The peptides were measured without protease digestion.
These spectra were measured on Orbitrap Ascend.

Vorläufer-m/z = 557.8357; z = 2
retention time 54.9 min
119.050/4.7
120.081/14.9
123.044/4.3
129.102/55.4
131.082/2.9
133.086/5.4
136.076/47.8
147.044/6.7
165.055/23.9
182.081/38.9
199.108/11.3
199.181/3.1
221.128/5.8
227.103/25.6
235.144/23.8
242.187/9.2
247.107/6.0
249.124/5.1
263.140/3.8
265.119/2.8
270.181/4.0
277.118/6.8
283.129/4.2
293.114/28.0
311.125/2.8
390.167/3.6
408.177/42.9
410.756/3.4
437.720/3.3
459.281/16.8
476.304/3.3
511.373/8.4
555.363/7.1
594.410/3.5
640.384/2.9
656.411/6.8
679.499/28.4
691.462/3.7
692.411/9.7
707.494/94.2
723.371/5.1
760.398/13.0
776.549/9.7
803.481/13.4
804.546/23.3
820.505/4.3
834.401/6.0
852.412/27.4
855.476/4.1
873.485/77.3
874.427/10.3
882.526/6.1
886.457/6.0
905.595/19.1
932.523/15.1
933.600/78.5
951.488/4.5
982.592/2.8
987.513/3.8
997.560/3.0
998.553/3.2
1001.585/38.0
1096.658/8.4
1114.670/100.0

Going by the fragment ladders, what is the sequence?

A precursor at m/z 557.8357 with charge 2+ means a neutral mass of 1113.657 Da.

Start at 19.018 (water plus a proton) and follow the y series from the C-terminus:
y1 182.081: +163.063 = Y
y2 311.125: +129.044 = E
y3 408.177: +97.052 = P
y 760.398: +352.221 = a gap, not read here
y 873.485: +113.087 = L/I
y 1001.585: +128.100 = K
The whole peptide (MH+) lies 113.08 above the last y ion, matching L/I

Series: b; read from: N-terminus; start: a proton (1.007):
b2 242.187: +241.180 = possibly K + L/I
b4 511.373: +269.186 = possibly L/I + R
b6 707.494: +196.121 = possibly P + V
b7 804.546: +97.052 = P
From the last b ion to the whole peptide (MH+, less water): 292.11 = possibly E + Y

Joining the ladders at b 511.373 and y 760.398: 156.10 = R

These singly charged ions give only part of the sequence: LKLR<gap 196.121>PEY. Read L as L or I.

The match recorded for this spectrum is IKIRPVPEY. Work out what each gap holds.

PV weighs 196.121, for the gap of 196.121.
Its calculated mass is 1113.655 Da, and the precursor gives 1113.657.

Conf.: confident, 99%
Ions assigned:
136.076 imm(Y)
182.081 y1
199.108 PE-CO internal
227.103 PE internal
242.187 b2
293.114 y2-H2O
311.125 y2
390.167 y3-H2O
408.177 y3
511.373 b4
679.499 a6
707.494 b6
760.398 y6
776.549 a7
804.546 b7
855.476 y7-H2O
873.485 y7
1001.585 y8
1114.670 prec
Looks chimeric with: KKANITFEY (2+), giving b5 555.363, b6 656.411, b7 803.481, b8 932.523